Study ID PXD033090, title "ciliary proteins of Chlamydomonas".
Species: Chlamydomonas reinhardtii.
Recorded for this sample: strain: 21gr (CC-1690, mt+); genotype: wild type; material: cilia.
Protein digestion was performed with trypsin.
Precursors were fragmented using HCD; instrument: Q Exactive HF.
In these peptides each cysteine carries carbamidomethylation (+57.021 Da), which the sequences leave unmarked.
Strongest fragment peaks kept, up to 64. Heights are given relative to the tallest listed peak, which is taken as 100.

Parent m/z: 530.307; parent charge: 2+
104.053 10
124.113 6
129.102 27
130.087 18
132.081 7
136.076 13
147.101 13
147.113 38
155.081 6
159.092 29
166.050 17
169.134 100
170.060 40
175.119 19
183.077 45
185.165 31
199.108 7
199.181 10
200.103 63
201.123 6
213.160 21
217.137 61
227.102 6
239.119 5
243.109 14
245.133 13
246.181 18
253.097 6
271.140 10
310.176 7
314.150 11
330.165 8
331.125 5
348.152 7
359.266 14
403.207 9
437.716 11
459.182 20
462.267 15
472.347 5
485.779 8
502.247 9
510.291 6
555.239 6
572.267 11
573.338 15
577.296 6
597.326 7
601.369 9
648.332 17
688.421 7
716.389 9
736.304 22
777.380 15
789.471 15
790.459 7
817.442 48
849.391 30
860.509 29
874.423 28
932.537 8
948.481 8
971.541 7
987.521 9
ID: AQATSELLVK
Confidence in the match: 0.99
Formula: C46H82N12O16
Matched intensity: 28%
Bonds covered: 7 of 9
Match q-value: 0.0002
Species: Chlamydomonas reinhardtii
Neutral mass: 1058.599 Da
Order not shown by the fragments: A1-Q2, S5-E6
Peaks accounted for: 147.11 -> y1, 246.18 -> y2, 359.27 -> y3, 472.35 -> y4, 688.42 -> y6, 789.47 -> y7, 860.51 -> y8, 200.10 -> b2, 271.14 -> b3, 129.10 -> y1-H2O, 130.09 -> y1-NH3, 971.54 -> y9-NH3, 485.78 -> y9-H2O++, 183.08 -> b2-NH3, 330.17 -> internal SEL